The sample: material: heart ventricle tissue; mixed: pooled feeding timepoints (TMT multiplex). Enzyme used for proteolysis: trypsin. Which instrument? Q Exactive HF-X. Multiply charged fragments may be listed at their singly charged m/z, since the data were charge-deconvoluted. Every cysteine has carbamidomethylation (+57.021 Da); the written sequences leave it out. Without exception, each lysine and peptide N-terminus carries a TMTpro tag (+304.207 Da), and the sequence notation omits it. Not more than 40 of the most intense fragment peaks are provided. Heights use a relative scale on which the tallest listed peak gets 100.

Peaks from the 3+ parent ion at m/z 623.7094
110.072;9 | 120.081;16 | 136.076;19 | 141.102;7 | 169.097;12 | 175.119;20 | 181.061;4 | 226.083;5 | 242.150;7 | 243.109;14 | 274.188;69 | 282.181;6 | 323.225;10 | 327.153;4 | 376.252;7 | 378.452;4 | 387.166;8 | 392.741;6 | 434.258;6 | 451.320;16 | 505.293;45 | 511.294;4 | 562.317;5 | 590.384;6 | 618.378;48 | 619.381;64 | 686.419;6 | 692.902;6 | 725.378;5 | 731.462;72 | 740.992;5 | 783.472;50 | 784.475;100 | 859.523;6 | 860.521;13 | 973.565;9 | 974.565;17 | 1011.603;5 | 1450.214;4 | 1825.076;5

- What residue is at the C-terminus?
  Arginine, symbol R.

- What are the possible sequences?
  {"AEIIQNIPALLDVR": 0.99}

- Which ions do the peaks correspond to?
  internal PA-CO at 141.102, internal PA at 169.097, y1 at 175.119, internal IQ at 242.150, internal QN at 243.109, y2 at 274.188, internal IPA at 282.181, b1 at 376.252, b2 at 505.293, a3 at 590.384, b3 at 618.378, y6 at 686.419, b4 at 731.462, y7 at 783.472, b5 at 859.523, b6 at 973.565